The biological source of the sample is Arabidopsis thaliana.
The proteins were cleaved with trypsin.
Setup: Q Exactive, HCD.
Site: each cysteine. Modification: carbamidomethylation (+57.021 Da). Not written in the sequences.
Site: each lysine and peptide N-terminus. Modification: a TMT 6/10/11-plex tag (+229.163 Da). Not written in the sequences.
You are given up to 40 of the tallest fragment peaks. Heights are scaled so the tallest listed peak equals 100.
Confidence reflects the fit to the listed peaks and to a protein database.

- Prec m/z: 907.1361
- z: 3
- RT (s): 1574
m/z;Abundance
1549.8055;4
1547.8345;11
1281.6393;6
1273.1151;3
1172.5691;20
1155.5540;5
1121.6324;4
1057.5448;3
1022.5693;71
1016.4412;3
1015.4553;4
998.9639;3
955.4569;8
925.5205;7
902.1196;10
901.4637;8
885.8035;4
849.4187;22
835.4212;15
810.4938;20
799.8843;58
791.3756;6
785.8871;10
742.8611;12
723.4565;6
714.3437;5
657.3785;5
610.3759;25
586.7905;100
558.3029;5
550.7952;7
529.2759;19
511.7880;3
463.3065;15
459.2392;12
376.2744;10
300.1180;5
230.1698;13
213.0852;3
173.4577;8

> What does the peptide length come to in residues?
20 residues in total.

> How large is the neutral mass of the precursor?
2718.386 Da = 3 × (m/z − 1.00728).

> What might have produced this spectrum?
NDVVREDDPTNNVPDSIFSK [very high, 99%]

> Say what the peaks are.
586.79 is b8^2 | 1022.57 is y7 | 799.88 is b12^2 | 610.38 is y3 | 849.42 is b13^2 | 1172.57 is b8 | 810.49 is y5 | 529.28 is b7^2 | 463.31 is y2 | 230.17 is tag ion | 742.86 is b11^2 | 459.24 is b2 | 1547.83 is y12 | 376.27 is y1 | 901.46 is parent-17^3 | 955.46 is b15^2 | 925.52 is y6 | 723.46 is y4 | 791.38 is b12-17^2 | 300.12 is internal PDS | 558.30 is b3 | 1155.55 is b8-17 | 657.38 is b4 | 1121.63 is y8 | 998.96 is b16^2 | 1057.54 is b7 | 511.79 is y7^2 | 213.09 is internal DP

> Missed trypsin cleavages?
Uncut after R5; total 1.